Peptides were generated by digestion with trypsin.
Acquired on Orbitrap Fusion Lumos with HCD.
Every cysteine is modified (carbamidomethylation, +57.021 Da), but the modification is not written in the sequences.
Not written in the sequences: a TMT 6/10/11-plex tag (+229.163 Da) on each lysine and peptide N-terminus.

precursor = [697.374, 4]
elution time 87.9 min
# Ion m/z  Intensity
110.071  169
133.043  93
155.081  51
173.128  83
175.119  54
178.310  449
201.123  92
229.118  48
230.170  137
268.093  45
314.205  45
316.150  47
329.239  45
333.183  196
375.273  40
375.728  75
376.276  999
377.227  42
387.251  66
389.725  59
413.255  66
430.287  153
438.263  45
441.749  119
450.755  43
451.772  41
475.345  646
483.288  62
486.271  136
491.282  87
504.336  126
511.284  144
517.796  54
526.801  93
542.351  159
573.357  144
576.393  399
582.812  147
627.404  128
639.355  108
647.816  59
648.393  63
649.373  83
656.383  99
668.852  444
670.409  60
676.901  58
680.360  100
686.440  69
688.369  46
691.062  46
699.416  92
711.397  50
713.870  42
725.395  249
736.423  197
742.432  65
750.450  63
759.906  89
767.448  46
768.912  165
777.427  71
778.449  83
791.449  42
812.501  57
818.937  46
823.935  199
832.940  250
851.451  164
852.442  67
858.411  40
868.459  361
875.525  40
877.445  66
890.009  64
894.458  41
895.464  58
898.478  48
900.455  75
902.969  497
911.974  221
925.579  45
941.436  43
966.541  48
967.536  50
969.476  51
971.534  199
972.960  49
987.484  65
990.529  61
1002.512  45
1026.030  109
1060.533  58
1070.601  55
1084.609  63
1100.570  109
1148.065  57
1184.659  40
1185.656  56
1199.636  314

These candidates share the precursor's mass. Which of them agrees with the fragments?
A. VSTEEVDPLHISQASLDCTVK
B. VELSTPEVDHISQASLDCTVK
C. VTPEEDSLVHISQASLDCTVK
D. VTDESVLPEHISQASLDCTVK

Answer: C
Number of matched b and y ions: 14 for A, 15 for B, 19 for C and 16 for D.

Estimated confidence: 0.99
Assignments: 110.071 [immonium H]; 133.043 [immonium C(cam)]; 173.128 [internal SL-CO]; 201.123 [internal SL]; 229.118 [internal LD]; 230.170 [tag ion]; 316.150 [internal DSL]; 329.239 [b1]; 376.276 [y1]; 430.287 [b2]; 475.345 [y2]; 576.393 [y3]; 656.383 [b4]; 668.852 [b10^2]; 725.395 [b11^2]; 736.423 [y4]; 759.906 [b12-H2O^2]; 768.912 [b12^2]; 823.935 [b13-H2O^2]; 832.940 [b13^2]; 851.451 [y5]; 868.459 [b14^2]; 900.455 [b6]; 902.969 [b15-H2O^2]; 911.974 [b15^2]; 969.476 [b7-H2O]; 987.484 [b7]; 1026.030 [b17^2]; 1100.570 [b8]; 1148.065 [b19-NH3^2]; 1199.636 [b9]